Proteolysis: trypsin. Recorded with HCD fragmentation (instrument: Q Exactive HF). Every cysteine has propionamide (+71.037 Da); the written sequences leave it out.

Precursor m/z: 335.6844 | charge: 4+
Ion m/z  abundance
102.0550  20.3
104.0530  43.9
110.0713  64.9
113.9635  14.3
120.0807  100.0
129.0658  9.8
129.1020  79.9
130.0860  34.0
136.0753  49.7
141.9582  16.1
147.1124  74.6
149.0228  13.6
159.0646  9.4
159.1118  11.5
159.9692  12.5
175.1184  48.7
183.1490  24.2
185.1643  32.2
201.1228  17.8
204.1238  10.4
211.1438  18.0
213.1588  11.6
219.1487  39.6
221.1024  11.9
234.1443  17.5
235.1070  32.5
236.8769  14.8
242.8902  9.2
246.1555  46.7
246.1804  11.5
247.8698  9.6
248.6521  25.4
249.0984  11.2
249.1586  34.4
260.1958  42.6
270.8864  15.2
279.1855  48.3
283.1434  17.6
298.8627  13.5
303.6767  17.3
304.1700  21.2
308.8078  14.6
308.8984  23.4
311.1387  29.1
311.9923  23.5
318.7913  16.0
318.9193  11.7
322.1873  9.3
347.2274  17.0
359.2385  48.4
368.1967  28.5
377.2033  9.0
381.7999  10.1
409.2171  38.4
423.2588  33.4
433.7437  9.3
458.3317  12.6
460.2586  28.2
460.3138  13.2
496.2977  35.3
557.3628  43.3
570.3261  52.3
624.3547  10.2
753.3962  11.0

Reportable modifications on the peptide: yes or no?
No modification to report.

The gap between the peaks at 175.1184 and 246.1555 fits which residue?
Observed 71.0371, residue mass 71.0371, matched to alanine (A).

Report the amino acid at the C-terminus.
Arginine [R].

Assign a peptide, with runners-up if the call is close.
MKVDLEQHLAR
Confidence: 99%

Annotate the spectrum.
102.0550 → imm(E)
104.0530 → imm(M)
110.0713 → imm(H)
175.1184 → y1
246.1555 → y2
248.6521 → y4²⁺
304.1700 → y5-NH3²⁺
322.1873 → HLA internal
359.2385 → y3
368.1967 → y6-H2O²⁺
377.2033 → y6²⁺
433.7437 → y7²⁺
496.2977 → y4
624.3547 → y5
753.3962 → y6

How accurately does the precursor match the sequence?
m/z calculated: 335.6842. Resulting error: +0.5 ppm.

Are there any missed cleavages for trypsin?
1 missed, following K2.